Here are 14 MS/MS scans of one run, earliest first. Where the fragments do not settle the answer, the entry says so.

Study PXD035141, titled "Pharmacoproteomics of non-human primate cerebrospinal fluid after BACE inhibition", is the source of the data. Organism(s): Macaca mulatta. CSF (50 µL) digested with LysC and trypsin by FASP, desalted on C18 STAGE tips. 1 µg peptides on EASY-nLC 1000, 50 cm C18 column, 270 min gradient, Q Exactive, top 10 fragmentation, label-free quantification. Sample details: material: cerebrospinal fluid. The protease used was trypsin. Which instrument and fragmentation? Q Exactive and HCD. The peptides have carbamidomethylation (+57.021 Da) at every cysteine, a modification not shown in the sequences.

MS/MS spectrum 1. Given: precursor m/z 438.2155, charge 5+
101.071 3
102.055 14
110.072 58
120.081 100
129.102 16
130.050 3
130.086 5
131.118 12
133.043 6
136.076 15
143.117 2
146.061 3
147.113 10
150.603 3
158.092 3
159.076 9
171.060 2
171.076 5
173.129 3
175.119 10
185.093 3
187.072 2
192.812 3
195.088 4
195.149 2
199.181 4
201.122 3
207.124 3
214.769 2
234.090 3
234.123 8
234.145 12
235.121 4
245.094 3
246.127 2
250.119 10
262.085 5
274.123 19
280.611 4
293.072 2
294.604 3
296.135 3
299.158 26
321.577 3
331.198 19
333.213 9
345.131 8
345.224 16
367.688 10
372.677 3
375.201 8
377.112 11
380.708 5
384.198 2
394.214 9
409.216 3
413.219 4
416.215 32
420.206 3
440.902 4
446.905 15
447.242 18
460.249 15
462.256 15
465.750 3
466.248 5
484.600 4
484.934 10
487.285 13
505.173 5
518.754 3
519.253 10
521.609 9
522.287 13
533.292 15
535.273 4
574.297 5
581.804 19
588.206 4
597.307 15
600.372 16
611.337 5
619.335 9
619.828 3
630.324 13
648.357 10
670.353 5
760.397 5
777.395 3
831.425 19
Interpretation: CTDAGTELTGHLVPHHDGLR at M+1
Conf.: very high
Share of listed intensity explained: 43%; Neutral mass: 2186.041 Da (M+1 peak)
Peaks accounted for: 102.055 -> immonium E; 110.072 -> immonium H; 133.043 -> a1+; 158.092 -> y1-NH3+; 175.119 -> y1+; 234.090 -> a2+; 262.085 -> b2+; 296.135 -> internal TGH; 299.158 -> y5++; 345.224 -> y3+; 367.688 -> y6++; 377.112 -> b3+; 394.214 -> y10+++; 409.216 -> internal LTGH; 413.219 -> y11+++; 416.215 -> y7++; 446.905 -> y12+++; 447.242 -> y12+++ 13C; 460.249 -> y4+; 465.750 -> y8++; 466.248 -> y8++ 13C; 484.600 -> y13+++; 484.934 -> y13+++ 13C; 505.173 -> b5+; 522.287 -> y9++; 581.804 -> y10-H2O++; 588.206 -> b6-H2O+; 597.307 -> y5+; 619.335 -> y11++; 831.425 -> y7+

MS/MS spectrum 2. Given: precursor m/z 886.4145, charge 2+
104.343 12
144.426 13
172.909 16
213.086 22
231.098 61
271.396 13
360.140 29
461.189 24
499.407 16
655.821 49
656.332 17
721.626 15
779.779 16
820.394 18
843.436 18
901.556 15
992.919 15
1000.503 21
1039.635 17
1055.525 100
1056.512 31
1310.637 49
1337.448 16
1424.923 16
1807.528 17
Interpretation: TEETPSAPDAPAVTCPK at M+1
Conf.: high
Share of listed intensity explained: 55%; Neutral mass: 1770.814 Da (M+1 peak)
Peaks accounted for: 213.086 -> b2-H2O+; 231.098 -> b2+; 360.140 -> b3+; 461.189 -> b4+; 655.821 -> y13++; 843.436 -> y8+; 1055.525 -> y10+; 1310.637 -> y13+

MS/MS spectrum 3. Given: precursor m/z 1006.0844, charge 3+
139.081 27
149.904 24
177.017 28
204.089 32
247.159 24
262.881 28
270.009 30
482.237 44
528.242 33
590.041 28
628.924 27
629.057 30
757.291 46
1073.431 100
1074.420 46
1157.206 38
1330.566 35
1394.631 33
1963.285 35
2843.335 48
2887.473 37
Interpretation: LGNNEACSPCHCSPVGSLSTQCDSYGR at M+3
Conf.: low
Neutral mass: 3015.231 Da (M+3 peak)
Peaks accounted for: 482.237 -> y4+; 528.242 -> b5+; 757.291 -> y6+; 1073.431 -> y9+; 1330.566 -> y12+

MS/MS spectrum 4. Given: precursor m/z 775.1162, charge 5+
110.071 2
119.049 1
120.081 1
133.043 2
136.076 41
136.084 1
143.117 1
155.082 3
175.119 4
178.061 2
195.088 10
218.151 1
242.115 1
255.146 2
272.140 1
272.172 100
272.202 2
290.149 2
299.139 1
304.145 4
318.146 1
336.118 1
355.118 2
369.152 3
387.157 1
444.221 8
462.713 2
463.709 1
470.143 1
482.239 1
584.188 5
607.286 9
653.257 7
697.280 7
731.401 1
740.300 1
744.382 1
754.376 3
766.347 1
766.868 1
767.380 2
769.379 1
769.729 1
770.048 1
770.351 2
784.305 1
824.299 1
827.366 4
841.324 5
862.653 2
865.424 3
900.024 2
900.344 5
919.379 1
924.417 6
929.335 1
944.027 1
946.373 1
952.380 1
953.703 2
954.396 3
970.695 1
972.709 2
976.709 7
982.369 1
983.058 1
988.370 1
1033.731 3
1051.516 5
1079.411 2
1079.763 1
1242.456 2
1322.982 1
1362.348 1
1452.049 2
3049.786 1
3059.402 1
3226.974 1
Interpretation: GHCDNLSGLCFCQDHTEGAHCQLCSPGYYGDPR at M+3
Conf.: very high
Share of listed intensity explained: 76%; Neutral mass: 3870.545 Da (M+3 peak)
Peaks accounted for: 110.071 -> immonium H; 120.081 -> immonium F; 133.043 -> immonium C(cam); 136.076 -> immonium Y; 155.082 -> internal PG; 175.119 -> y1+; 178.061 -> b3++; 195.088 -> b2+; 242.115 -> internal SPG; 255.146 -> y2-NH3+; 272.172 -> y2+; 304.145 -> y5++; 318.146 -> internal PGY; 336.118 -> internal YGD; 355.118 -> b3+; 444.221 -> y4+; 462.713 -> y8++; 470.143 -> b4+; 584.188 -> b5+; 607.286 -> y5+; 653.257 -> internal PGYYGD; 697.280 -> b6+; 770.351 -> y6+; 784.305 -> b7+; 824.299 -> b8-NH3+; 827.366 -> y7+; 841.324 -> b8+; 900.024 -> b23+++; 919.379 -> y16++; 924.417 -> y8+; 954.396 -> b9+; 982.369 -> b25+++; 1033.731 -> b27+++

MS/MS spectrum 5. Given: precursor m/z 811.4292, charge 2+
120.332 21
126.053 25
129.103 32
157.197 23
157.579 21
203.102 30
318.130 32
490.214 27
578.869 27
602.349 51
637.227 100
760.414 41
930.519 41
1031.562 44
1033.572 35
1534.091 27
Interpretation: TTDTAVTGLASPLSTGK at M+2
Conf.: high
Share of listed intensity explained: 52%; Neutral mass: 1620.844 Da (M+2 peak)
Peaks accounted for: 129.103 -> y1-H2O+; 203.102 -> b2+; 318.130 -> b3+; 490.214 -> b5+; 602.349 -> y6+; 760.414 -> y8+; 930.519 -> y10+; 1031.562 -> y11+

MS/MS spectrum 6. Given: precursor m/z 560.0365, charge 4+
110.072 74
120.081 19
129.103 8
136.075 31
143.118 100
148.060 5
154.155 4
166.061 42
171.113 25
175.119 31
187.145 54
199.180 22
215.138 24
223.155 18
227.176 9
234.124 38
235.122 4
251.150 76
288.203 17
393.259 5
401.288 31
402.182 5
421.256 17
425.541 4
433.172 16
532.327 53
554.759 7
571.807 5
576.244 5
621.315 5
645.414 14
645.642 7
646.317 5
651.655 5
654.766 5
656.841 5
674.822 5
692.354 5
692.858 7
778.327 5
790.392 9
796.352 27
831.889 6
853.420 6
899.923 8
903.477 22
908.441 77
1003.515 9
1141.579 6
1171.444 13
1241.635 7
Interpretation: AVIHPGYDAATHDQDIMLLR at M+1
Conf.: very high
Share of listed intensity explained: 70%; Neutral mass: 2236.117 Da (M+1 peak)
Peaks accounted for: 110.072 -> immonium H; 136.075 -> immonium Y; 143.118 -> a2+; 171.113 -> b2+; 175.119 -> y1+; 199.180 -> internal LL-CO; 223.155 -> internal IH-CO; 227.176 -> internal LL; 251.150 -> internal IH; 288.203 -> y2+; 393.259 -> a4+; 401.288 -> y3+; 421.256 -> b4+; 433.172 -> internal PGYD; 532.327 -> y4+; 621.315 -> y10++; 645.414 -> y5+; 651.655 -> y17+++; 656.841 -> y11++; 674.822 -> b13++; 692.354 -> y12++; 692.858 -> y12++ 13C; 796.352 -> b15++; 853.420 -> b8+; 899.923 -> y16-NH3++; 908.441 -> y16++; 1003.515 -> y8+; 1241.635 -> y10+

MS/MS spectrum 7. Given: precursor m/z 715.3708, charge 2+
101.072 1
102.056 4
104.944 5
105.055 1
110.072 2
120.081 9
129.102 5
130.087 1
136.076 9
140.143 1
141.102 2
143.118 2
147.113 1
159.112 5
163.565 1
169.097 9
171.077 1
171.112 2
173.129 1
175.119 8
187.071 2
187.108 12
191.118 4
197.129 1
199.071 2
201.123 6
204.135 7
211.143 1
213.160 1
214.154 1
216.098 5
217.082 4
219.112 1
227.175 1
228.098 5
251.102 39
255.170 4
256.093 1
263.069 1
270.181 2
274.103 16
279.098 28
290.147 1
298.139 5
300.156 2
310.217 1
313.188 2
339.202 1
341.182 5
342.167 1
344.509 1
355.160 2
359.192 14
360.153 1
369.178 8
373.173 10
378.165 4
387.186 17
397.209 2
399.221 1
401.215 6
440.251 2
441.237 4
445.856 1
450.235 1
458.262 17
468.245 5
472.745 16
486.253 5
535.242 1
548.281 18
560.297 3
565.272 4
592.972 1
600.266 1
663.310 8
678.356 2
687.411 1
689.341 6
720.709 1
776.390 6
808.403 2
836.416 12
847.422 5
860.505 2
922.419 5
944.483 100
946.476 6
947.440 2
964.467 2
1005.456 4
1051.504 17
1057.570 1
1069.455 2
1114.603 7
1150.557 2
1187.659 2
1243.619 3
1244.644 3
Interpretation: VSEGLPALDFPRE
Conf.: very high
Share of listed intensity explained: 50%; Neutral mass: 1428.727 Da
Peaks accounted for: 102.056 -> immonium E; 120.081 -> immonium F; 159.112 -> a2+; 169.097 -> b2-H2O+; 187.108 -> b2+; 256.093 -> internal SEG-H2O; 274.103 -> internal SEG; 298.139 -> b3-H2O+; 300.156 -> internal EGL; 339.202 -> internal GLPA; 355.160 -> b4-H2O+; 360.153 -> internal DFP; 373.173 -> b4+; 387.186 -> internal SEGL; 397.209 -> internal EGLP; 401.215 -> y3+; 458.262 -> a5+; 468.245 -> b5-H2O+; 472.745 -> y8++; 486.253 -> b5+; 548.281 -> y4+; 663.310 -> y5+; 776.390 -> y6+; 847.422 -> y7+; 944.483 -> y8+; 1057.570 -> y9+; 1114.603 -> y10+; 1243.619 -> y11+

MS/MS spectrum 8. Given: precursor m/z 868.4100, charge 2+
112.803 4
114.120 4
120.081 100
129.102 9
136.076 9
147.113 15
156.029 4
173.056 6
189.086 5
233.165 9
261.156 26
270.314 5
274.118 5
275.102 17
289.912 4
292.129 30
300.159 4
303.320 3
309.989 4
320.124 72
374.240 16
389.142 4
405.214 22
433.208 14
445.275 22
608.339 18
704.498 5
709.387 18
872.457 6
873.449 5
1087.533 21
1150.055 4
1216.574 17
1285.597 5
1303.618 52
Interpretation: N(deam)GFISESQYTYALNK
Conf.: high
Share of listed intensity explained: 86%; Neutral mass: 1734.805 Da
Peaks accounted for: 120.081 -> immonium F; 129.102 -> y1-H2O+; 136.076 -> immonium Y; 147.113 -> y1+; 156.029 -> b2-NH3+; 173.056 -> b2+; 261.156 -> y2+; 292.129 -> a3+; 320.124 -> b3+; 374.240 -> y3+; 405.214 -> a4+; 433.208 -> b4+; 445.275 -> y4+; 608.339 -> y5+; 709.387 -> y6+; 872.457 -> y7+; 1087.533 -> y9+; 1216.574 -> y10+; 1285.597 -> y11-H2O+; 1303.618 -> y11+

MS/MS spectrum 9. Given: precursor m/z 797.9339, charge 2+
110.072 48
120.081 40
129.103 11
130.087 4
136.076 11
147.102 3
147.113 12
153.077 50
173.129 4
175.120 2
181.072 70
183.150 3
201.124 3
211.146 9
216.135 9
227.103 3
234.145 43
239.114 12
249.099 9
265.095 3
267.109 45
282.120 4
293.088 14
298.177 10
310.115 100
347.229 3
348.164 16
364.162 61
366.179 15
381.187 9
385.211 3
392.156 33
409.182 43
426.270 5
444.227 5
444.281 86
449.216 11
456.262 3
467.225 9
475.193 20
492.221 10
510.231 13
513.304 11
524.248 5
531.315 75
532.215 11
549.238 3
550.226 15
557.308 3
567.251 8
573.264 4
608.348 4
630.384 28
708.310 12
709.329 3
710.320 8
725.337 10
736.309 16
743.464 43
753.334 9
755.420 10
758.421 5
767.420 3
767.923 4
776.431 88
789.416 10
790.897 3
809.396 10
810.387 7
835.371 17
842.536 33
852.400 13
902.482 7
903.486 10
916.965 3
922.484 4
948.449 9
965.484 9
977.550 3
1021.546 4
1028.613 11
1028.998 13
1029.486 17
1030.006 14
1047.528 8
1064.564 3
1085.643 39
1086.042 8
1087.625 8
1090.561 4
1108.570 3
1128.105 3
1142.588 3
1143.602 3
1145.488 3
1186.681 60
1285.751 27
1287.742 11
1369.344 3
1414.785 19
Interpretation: (carb)-HEVTGWVLVSPLSK
Conf.: high
Share of listed intensity explained: 59%; Neutral mass: 1593.853 Da
Peaks accounted for: 110.072 -> immonium H; 129.103 -> y1-H2O+; 130.087 -> y1-NH3+; 147.113 -> y1+; 153.077 -> a1+; 173.129 -> internal VT-CO; 181.072 -> b1+; 183.150 -> internal PL-CO; 201.124 -> internal VT; 211.146 -> internal PL; 216.135 -> y2-H2O+; 234.145 -> y2+; 282.120 -> a2+; 298.177 -> internal SPL; 310.115 -> b2+; 347.229 -> y3+; 381.187 -> a3+; 385.211 -> internal SPLS; 409.182 -> b3+; 426.270 -> y4-H2O+; 444.227 -> internal VTGW; 444.281 -> y4+; 456.262 -> internal GWVL; 492.221 -> b4-H2O+; 510.231 -> b4+; 513.304 -> y5-H2O+; 531.315 -> y5+; 549.238 -> b5-H2O+; 567.251 -> b5+; 630.384 -> y6+; 725.337 -> a6+; 743.464 -> y7+; 753.334 -> b6+; 789.416 -> prec-NH3++; 842.536 -> y8+; 852.400 -> b7+; 965.484 -> b8+; 1028.613 -> y9+; 1064.564 -> b9+; 1085.643 -> y10+; 1186.681 -> y11+; 1285.751 -> y12+; 1414.785 -> y13+

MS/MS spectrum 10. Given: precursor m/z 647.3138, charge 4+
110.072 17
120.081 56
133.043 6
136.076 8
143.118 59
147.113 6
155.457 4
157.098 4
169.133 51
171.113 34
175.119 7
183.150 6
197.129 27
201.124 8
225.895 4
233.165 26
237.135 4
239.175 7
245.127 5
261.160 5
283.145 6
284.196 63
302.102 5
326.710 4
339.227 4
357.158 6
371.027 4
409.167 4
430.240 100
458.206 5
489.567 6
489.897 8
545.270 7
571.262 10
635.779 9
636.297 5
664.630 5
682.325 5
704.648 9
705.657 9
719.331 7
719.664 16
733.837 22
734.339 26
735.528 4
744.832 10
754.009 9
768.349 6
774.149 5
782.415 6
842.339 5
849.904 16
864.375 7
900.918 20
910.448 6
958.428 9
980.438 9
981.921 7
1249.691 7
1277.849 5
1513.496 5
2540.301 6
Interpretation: not identified
Neutral mass: 2585.226 Da

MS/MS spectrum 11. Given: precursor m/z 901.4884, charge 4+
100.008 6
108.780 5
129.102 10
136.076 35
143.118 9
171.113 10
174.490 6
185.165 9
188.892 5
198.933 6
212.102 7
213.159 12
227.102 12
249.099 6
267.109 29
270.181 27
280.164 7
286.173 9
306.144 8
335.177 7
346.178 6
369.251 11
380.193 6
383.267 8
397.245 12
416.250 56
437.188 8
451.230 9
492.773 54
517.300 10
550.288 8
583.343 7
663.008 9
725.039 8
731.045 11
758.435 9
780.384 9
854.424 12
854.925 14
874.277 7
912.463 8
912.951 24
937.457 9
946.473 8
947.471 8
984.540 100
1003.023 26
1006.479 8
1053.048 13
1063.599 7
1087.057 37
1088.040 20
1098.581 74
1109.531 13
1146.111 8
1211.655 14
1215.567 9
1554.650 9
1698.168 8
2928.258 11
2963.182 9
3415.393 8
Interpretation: EHIALDTLSYSSYKVPSLVSVVINPELQTPATK at M+3
Conf.: high
Share of listed intensity explained: 64%; Neutral mass: 3601.924 Da (M+3 peak)
Peaks accounted for: 129.102 -> y1-H2O+; 136.076 -> immonium Y; 185.165 -> internal LV-CO; 212.102 -> internal NP; 213.159 -> internal LV; 227.102 -> internal PE; 249.099 -> b2-H2O+; 267.109 -> b2+; 380.193 -> b3+; 397.245 -> internal VPSL; 416.250 -> y4+; 451.230 -> b4+; 492.773 -> y9++; 517.300 -> y5+; 583.343 -> internal PSLVSV; 731.045 -> b20+++; 758.435 -> y7+; 780.384 -> b7+; 854.424 -> b15++; 854.925 -> b15++ 13C; 937.457 -> b17-H2O++; 946.473 -> b17++; 984.540 -> y9+; 1003.023 -> b18++; 1087.057 -> b20-H2O++; 1098.581 -> y10+; 1211.655 -> y11+

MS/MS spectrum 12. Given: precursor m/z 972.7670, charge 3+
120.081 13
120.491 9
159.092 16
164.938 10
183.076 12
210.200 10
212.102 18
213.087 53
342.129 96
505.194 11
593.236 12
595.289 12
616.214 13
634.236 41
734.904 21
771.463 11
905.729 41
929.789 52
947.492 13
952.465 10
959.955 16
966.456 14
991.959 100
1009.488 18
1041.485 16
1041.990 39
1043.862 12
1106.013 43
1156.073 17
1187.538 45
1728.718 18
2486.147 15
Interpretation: EAPDEYEVGSFM(ox)EEVRQELEDLER at M+1
Conf.: low
Neutral mass: 2915.279 Da (M+1 peak)
Peaks accounted for: 120.081 -> immonium F; 183.076 -> b2-H2O+; 342.129 -> internal PDE; 505.194 -> internal PDEY; 634.236 -> internal PDEYE; 959.955 -> y16-CH4SO++; 991.959 -> y16++; 1009.488 -> y17-CH4SO++; 1041.485 -> y17++; 1041.990 -> y17++ 13C; 1106.013 -> y18++; 1187.538 -> y19++; 1728.718 -> b15+; 2486.147 -> y20-NH3+

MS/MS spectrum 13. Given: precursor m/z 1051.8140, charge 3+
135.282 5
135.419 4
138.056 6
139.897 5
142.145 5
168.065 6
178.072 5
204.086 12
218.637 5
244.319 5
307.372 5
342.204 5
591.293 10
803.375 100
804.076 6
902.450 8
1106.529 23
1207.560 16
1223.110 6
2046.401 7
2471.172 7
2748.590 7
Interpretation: YRGDQDATM(ox)SILDISMMTGFVPDTDDLK at M+2
Conf.: very low
Runners-up: YRGDQDATMSILDISM(ox)MTGFVPDTDDLK at M+2 (very low); YRGDQDATMSILDISMM(ox)TGFVPDTDDLK at M+2 (very low)
Neutral mass: 3152.420 Da (M+2 peak)
Peaks accounted for, assuming the first: 591.293 -> y5+; 803.375 -> y7+; 902.450 -> y8+; 1106.529 -> y10+; 1207.560 -> y11+

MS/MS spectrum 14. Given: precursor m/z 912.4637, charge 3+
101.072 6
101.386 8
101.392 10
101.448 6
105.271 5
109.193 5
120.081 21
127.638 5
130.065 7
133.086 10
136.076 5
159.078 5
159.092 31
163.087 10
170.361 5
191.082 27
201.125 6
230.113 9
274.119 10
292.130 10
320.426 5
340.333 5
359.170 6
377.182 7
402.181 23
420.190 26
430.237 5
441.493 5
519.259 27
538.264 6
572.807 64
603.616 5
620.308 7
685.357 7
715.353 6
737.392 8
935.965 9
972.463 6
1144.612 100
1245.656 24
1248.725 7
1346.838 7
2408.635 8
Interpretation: (carb)-FTQVTPTSLSAQWTPPNVQLTGYR
Conf.: low
Neutral mass: 2734.369 Da
Peaks accounted for: 101.072 -> immonium Q; 120.081 -> immonium F; 136.076 -> immonium Y; 159.078 -> internal SA; 159.092 -> immonium W; 163.087 -> a1+; 191.082 -> b1+; 201.125 -> internal VT; 230.113 -> internal TQ; 274.119 -> b2-H2O+; 292.130 -> b2+; 402.181 -> b3-H2O+; 420.190 -> b3+; 519.259 -> b4+; 572.807 -> y10++; 620.308 -> b5+; 737.392 -> y6+; 1144.612 -> y10+; 1245.656 -> y11+